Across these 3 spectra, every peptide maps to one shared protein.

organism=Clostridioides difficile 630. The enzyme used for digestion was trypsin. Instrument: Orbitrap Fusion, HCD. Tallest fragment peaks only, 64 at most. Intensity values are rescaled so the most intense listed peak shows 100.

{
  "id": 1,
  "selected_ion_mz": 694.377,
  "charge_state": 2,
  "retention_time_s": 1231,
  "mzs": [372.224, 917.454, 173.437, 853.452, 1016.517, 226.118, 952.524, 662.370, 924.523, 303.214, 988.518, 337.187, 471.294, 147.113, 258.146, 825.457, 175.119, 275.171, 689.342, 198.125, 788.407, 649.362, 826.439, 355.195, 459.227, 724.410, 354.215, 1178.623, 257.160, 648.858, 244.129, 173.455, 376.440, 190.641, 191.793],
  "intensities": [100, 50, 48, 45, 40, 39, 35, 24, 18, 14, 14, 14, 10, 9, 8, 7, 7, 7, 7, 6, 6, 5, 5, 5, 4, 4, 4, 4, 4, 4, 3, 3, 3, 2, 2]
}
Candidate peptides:
- M(+15.99)RQIGSVEVPQK: 90%
Identified fragments:
y1 147.113
internal PQ-CO 198.125
internal PQ 226.118
internal GSV 244.129
y2-H2O 257.160
y2-NH3 258.146
y2 275.171
y3-H2O 354.215
y3-NH3 355.195
y3 372.224
b8++ 459.227
y4 471.294
parent-CH4SO++ 662.370
b6 689.342
b7-CH4SO 724.410
b7 788.407
y8-H2O 825.457
y8-NH3 826.439
b8-CH4SO 853.452
b8 917.454
b9-CH4SO 952.524
a9 988.518
b9 1016.517

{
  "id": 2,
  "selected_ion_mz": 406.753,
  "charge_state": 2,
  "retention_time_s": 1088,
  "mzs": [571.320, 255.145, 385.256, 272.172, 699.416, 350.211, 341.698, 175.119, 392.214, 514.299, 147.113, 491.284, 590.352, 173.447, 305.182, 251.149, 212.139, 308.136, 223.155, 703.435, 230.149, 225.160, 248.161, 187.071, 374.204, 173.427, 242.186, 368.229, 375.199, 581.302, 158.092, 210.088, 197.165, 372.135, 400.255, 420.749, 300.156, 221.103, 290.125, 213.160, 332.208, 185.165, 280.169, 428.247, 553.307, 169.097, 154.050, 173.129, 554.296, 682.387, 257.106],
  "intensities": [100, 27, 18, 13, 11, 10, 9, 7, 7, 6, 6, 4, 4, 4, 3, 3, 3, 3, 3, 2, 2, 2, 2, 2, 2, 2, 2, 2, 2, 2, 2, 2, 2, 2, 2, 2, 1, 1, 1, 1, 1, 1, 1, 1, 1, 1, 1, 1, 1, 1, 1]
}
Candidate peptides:
- LKGEIPR: 99%
Identified fragments:
y1-NH3 158.092
y1 175.119
internal GE 187.071
b2-NH3 225.160
b2 242.186
y2-NH3 255.145
y2 272.172
internal GEI 300.156
y6-NH3++ 341.698
y6++ 350.211
y3-NH3 368.229
y3 385.256
a4 400.255
b4 428.247
y4 514.299
y5-H2O 553.307
y5-NH3 554.296
y5 571.320
y6-NH3 682.387
y6 699.416

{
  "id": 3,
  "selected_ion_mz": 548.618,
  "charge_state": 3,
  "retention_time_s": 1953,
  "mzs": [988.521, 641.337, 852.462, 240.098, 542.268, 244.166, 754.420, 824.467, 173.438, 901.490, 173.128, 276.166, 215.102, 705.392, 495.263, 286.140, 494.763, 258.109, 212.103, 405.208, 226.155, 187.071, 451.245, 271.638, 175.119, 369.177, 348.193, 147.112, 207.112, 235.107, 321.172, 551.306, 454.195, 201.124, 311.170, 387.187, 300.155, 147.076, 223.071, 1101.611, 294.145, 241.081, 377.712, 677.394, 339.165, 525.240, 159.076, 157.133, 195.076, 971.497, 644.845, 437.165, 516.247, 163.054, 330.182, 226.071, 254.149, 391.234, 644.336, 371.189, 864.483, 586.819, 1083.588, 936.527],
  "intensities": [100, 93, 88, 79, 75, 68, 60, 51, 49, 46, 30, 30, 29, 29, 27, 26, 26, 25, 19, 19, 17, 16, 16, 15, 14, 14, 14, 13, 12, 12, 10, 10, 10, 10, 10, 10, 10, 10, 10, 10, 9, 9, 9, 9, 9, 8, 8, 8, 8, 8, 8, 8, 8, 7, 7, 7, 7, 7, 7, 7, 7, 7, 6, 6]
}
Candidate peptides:
- EQVDALSFIVHETR: 99%
Identified fragments:
internal DA-CO 159.076
internal LS-CO 173.128
y1 175.119
internal DA 187.071
internal LS 201.124
internal SF-CO 207.112
internal VD 215.102
internal SF 235.107
b2-H2O 240.098
b2-NH3 241.081
b2 258.109
y4++ 271.638
y2 276.166
internal VDA 286.140
internal DAL 300.155
y5++ 321.172
internal LSF-H2O 330.182
b3-H2O 339.165
internal LSF 348.193
y6++ 377.712
internal DALS 387.187
y3 405.208
y7++ 451.245
b4-H2O 454.195
y8++ 494.763
y8++ isotope 495.263
y4 542.268
y9++ 551.306
y10++ 586.819
y5 641.337
y11++ 644.336
y6 754.420
y7 901.490
y8-NH3 971.497
y8 988.521
y9-H2O 1083.588
y9 1101.611

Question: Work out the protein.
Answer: Elongation factor 4 (lepA, Q182F4).

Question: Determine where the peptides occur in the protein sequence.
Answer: EQVDALSFIVHETR (495-508), LKGEIPR (520-526), MRQIGSVEVPQK (580-591).

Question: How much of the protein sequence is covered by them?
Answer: Of the 601 residues in the protein, the peptides cover 33, or 5%.